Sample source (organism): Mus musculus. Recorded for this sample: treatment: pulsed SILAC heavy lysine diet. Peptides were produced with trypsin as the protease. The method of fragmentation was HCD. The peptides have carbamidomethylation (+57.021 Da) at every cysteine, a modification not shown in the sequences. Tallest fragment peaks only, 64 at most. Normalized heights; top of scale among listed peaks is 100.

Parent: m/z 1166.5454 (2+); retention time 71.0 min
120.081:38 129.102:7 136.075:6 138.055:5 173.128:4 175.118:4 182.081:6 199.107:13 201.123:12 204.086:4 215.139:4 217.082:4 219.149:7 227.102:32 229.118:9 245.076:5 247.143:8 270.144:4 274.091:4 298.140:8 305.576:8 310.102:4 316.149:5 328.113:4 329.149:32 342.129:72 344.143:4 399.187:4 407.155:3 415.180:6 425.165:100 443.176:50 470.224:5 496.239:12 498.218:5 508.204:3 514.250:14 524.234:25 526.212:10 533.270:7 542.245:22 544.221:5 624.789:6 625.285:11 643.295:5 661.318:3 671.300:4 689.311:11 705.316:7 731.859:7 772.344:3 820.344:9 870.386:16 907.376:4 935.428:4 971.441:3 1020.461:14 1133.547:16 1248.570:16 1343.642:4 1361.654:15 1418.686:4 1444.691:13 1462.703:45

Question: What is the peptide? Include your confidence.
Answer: KGEFAGDDSLLDLTPEDTVFY, 99%

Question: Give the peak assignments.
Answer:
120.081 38 F immonium
129.102 7 unknown
136.075 6 Y immonium
138.055 5 unknown
173.128 4 unknown
175.118 4 unknown
182.081 6 y(1)
199.107 13 unknown
201.123 12 unknown
204.086 4 unknown
215.139 4 unknown
217.082 4 unknown
219.149 7 unknown
227.102 32 unknown
229.118 9 unknown
245.076 5 unknown
247.143 8 unknown
270.144 4 unknown
274.091 4 unknown
298.140 8 b(3)-NH3
305.576 8 unknown
310.102 4 unknown
316.149 5 int. DSL
328.113 4 unknown
329.149 32 y(2)
342.129 72 int. PED
344.143 4 unknown
399.187 4 unknown
407.155 3 unknown
415.180 6 unknown
425.165 100 unknown
443.176 50 int. TPED
470.224 5 unknown
496.239 12 unknown
498.218 5 unknown
508.204 3 unknown
514.250 14 unknown
524.234 25 unknown
526.212 10 unknown
533.270 7 b(5)
542.245 22 int. PEDTV
544.221 5 unknown
624.789 6 b(12)^2
625.285 11 unknown
643.295 5 unknown
661.318 3 unknown
671.300 4 unknown
689.311 11 int. PEDTVF
705.316 7 b(7)
731.859 7 b(14)^2
772.344 3 unknown
820.344 9 b(8)
870.386 16 y(7)
907.376 4 b(9)
935.428 4 unknown
971.441 3 y(8)
1020.461 14 b(10)
1133.547 16 b(11)
1248.570 16 b(12)
1343.642 4 b(13)-H2O
1361.654 15 b(13)
1418.686 4 unknown
1444.691 13 b(14)-H2O
1462.703 45 b(14)

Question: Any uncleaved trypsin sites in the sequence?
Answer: 1 (after K1).

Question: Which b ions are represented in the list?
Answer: b5, b7, b8, b9, b10, b11, b12, b13 and b14.

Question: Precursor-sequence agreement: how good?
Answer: The calculated m/z equals 1166.5470; accordingly, the error equals -1.4 ppm.